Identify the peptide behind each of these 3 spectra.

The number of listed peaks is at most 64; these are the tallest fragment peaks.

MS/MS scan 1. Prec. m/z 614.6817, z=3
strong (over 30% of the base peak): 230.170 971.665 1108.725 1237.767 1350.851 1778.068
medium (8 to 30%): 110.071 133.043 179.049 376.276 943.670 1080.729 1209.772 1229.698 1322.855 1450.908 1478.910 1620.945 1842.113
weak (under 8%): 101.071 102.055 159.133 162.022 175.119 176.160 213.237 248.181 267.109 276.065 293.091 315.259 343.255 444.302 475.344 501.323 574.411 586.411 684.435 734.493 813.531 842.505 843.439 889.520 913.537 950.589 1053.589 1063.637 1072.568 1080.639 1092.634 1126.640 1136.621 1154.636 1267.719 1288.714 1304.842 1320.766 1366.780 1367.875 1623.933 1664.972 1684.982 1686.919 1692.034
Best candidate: [TMT6plex]-LTGIK[TMT6plex]HELQANC[Carbamidomethyl] (confidence 0.99)
Modified residues: a TMT 6/10/11-plex tag on the N-terminus, a TMT 6/10/11-plex tag on K5 and carbamidomethylation on C12 | Cleavages seen: 10 of 11 | Specificity: one end was not made by the enzyme
Assignments: Q immonium (101.071), E immonium (102.055), H immonium (110.071), C(cam) immonium (133.043), y1 (179.049), whole tag (230.170), internal-HE (267.109), y2-NH3 (276.065), y2 (293.091), a1 (315.259), b1 (343.255), b2 (444.302), b3 (501.323), a5 (943.670), b5 (971.665), a6 (1080.729), b6 (1108.725), a7 (1209.772), b7 (1237.767), a8 (1322.855), b8 (1350.851), a9 (1450.908), b9 (1478.910)

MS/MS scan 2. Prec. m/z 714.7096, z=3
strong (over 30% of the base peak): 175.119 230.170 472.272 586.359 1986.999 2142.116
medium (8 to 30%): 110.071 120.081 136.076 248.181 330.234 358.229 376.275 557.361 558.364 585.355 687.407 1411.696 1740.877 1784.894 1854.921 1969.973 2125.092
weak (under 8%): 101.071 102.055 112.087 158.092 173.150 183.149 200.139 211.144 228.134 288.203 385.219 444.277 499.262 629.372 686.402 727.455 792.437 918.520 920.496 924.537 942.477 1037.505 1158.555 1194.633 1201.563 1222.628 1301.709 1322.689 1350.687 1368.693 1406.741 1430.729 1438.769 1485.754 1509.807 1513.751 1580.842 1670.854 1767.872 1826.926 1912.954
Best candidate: [TMT6plex]-QNLEPLFEQYINNLR plus a sodium ion in place of a proton (+21.982 Da), site not determined (confidence 0.90)
Assignments: Q immonium (101.071), E immonium (102.055), R-NH3 immonium (112.087), F immonium (120.081), Y immonium (136.076), y1-NH3 (158.092), y1 (175.119), whole tag (230.170), y2 (288.203), a1 (330.234), b1 (358.229), y3-NH3 (385.219), a2 (444.277), b2 (472.272), y4-NH3 (499.262), a3 (557.361), b3 (585.355), y5 (629.372), y6 (792.437), y7 (920.496), a8 (1194.633), b8 (1222.628), a9 (1322.689), b9 (1350.687), y11 (1406.741), a10 (1485.754), b10 (1513.751), y13 (1670.854), b12 (1740.877), y14-NH3 (1767.872), y14 (1784.894), a13 (1826.926), b13 (1854.921), precursor (2142.116)

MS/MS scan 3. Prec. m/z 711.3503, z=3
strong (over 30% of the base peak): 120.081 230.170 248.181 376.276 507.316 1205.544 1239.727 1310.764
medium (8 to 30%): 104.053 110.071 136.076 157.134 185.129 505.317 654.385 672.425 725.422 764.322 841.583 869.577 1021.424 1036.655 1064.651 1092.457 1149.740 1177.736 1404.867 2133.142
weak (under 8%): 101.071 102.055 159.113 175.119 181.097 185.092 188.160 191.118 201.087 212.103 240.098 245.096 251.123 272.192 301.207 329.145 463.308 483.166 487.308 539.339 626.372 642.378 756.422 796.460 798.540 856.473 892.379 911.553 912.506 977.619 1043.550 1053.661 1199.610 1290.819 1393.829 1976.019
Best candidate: LAEQAERYEDMAAFMK[TMT6plex] (confidence 0.90)
Modified residues: a TMT 6/10/11-plex tag on K16 | Cleavages seen: 7 of 15
Assignments: Q immonium (101.071), E immonium (102.055), M immonium (104.053), F immonium (120.081), Y immonium (136.076), a2 (157.134), b2 (185.129), whole tag (230.170), internal-AEQ (329.145), y1 (376.276), y2 (507.316), y3 (654.385), y4 (725.422), y5 (796.460), b10 (1205.544)

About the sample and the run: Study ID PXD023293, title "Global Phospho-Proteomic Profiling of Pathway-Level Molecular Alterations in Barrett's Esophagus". Species sampled: Homo sapiens. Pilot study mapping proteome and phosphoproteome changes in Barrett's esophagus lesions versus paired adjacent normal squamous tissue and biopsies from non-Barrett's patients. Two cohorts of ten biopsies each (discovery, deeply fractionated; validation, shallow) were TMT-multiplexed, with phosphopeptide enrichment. Protease: trypsin. Run on Q Exactive HF-X. Fragments with a clear isotope pattern were recalculated as singly charged ions.